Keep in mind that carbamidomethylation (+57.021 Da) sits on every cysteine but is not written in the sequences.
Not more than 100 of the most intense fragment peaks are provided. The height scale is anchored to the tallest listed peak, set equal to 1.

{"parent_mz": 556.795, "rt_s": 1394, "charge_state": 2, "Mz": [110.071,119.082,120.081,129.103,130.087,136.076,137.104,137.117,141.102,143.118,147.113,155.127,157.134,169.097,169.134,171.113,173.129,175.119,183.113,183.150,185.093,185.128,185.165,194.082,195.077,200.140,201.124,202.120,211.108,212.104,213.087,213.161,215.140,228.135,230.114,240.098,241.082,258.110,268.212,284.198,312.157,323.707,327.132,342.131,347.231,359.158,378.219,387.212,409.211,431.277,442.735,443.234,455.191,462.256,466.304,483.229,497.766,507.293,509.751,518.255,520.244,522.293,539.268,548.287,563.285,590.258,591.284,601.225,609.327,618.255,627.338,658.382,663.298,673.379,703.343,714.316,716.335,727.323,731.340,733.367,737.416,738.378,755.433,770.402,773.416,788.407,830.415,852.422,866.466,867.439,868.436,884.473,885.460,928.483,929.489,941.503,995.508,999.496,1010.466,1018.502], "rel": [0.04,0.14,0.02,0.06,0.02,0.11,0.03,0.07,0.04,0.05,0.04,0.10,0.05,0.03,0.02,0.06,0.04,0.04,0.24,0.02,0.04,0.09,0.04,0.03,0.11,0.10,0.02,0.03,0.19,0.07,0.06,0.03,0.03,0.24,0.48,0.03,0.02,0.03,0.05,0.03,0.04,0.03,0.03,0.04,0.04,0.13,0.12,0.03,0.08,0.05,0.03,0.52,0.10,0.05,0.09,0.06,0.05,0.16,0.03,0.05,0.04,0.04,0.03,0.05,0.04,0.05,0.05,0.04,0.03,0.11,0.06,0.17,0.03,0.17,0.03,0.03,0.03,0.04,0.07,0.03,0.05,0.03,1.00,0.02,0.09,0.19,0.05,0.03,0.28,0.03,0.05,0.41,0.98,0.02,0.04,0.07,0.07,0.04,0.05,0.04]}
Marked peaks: y1 +K[+8.0142] = 155.127 | y2 +L = 268.212 | y3 +Y = 431.277 | y5 +NQ = 673.379 | y6 +D = 788.407 | y7 +P = 885.460 | y7++ = 443.234 | y8 +N = 999.496 | b2 +LN = 228.135 | y1-H2O = 137.117 | y6-H2O = 770.402 | y7-NH3 = 868.436 | b2-NH3 = 211.108 | a2 = 200.140 | parent-NH3++ = 548.287 | internal-NPD = 327.132 | internal-PDNQ = 455.191 | internal-PDNQY = 618.255 | internal-PDNQYL = 731.340 | immonium Y = 136.076
Candidates:
#1 LNPDNQYLK[+8.0142], firm, 99%
Mods: a heavy SILAC label on K9
Elemental formula: C43[13C]6H77N11[15N]2O16
Source protein: Interferon-induced protein with tetratricopeptide repeats 2 (IFIT2, P09913)
Measured neutral mass: 1111.575 Da

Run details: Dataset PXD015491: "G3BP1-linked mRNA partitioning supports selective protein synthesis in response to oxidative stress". Sample origin: Homo sapiens. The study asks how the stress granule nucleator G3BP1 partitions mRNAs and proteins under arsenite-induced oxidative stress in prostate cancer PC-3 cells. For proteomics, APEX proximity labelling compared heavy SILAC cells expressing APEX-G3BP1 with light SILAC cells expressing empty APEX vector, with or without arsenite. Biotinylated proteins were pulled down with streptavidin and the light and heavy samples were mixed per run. Experimental condition: strain: PC-3; material: cells; extract: streptavidin pull-down of APEX-biotinylated proteins; silac mix: light empty-vector APEX control and heavy APEX-G3BP1. The protease used was trypsin. Instrument: Orbitrap Fusion Lumos; fragmentation: HCD.